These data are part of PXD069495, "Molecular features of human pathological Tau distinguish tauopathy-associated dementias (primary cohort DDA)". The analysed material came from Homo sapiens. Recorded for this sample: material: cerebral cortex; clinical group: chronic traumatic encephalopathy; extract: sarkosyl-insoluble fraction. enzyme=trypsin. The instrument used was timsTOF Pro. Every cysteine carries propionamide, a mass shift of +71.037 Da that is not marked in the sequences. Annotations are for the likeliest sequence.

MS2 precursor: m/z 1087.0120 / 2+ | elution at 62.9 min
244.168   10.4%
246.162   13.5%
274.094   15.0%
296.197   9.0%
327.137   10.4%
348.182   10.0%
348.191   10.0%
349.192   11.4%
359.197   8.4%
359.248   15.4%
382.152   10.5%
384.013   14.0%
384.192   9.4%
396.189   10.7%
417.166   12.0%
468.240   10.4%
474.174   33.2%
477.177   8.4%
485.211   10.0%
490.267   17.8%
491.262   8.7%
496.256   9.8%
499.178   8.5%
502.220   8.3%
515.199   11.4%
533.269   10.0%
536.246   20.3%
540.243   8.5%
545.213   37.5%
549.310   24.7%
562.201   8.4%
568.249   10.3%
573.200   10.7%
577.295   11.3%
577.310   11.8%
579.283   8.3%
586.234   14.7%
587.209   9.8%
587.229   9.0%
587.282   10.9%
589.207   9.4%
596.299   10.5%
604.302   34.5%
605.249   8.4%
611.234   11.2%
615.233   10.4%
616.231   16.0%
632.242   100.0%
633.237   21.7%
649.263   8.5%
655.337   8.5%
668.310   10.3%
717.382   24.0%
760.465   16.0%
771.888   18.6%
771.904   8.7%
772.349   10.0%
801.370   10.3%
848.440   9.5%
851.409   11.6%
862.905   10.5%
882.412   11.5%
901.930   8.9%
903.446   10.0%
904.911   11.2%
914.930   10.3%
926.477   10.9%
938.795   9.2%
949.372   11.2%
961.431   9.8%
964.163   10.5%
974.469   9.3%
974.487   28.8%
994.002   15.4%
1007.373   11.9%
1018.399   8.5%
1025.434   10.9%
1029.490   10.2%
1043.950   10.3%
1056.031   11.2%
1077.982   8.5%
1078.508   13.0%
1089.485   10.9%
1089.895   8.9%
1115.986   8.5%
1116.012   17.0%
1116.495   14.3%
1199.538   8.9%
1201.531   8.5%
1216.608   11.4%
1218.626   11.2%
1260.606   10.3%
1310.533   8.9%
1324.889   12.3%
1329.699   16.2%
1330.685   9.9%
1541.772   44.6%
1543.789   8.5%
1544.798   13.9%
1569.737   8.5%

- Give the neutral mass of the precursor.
  By the relation M = (m/z − 1.00728) × 2, M is 2172.009 Da.

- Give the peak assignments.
  327.137 b2, 348.191 y3, 474.174 b3, 490.267 y5, 545.213 b4, 587.282 y6-NH3, 604.302 y6, 632.242 b5, 717.382 y7, 914.930 y17-H2O++, 974.487 y9, 1078.508 precursor-NH3++, 1199.538 b10, 1216.608 y11, 1329.699 y12, 1541.772 y14, 1569.737 b13

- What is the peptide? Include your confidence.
  YYM(ox)ASPDLEIQEINAANSK
Chance of being right: 99%